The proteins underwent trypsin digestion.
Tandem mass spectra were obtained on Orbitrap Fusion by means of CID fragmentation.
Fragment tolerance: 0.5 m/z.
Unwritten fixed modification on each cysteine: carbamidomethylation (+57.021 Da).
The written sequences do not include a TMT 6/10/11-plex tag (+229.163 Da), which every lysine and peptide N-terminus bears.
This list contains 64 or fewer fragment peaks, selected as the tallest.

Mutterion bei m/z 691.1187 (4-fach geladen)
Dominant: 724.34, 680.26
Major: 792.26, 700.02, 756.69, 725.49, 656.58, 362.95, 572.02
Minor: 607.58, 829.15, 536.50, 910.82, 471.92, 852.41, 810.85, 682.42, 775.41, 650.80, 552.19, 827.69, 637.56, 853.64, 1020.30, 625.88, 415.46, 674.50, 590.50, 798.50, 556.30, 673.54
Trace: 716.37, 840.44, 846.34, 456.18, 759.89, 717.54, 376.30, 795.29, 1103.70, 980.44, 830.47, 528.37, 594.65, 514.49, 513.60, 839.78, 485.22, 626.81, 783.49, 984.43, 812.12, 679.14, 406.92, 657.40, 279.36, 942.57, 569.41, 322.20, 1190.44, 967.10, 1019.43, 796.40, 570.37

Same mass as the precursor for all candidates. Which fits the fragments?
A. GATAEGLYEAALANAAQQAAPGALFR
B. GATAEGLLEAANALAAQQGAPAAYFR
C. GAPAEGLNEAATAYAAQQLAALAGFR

The answer is GATAEGLLEAANALAAQQGAPAAYFR, option B.

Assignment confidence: 99%
Peaks accounted for:
322.20  y2
485.22  y3
556.30  y4
724.34  y6
362.95  y6++
795.29  y7
852.41  y8
980.44  y9
590.50  y11++
625.88  y12++
682.42  y13++
810.85  y16++
846.34  y17++
910.82  y18++
967.10  y19++
716.37  b6
942.57  b8
471.92  b8++
536.50  b9++
572.02  b10++
700.02  b13++
756.69  b14++
792.26  b15++
827.69  b16++
1019.43  b20++
1103.70  b22++
725.49  y6 isotope
796.40  y7 isotope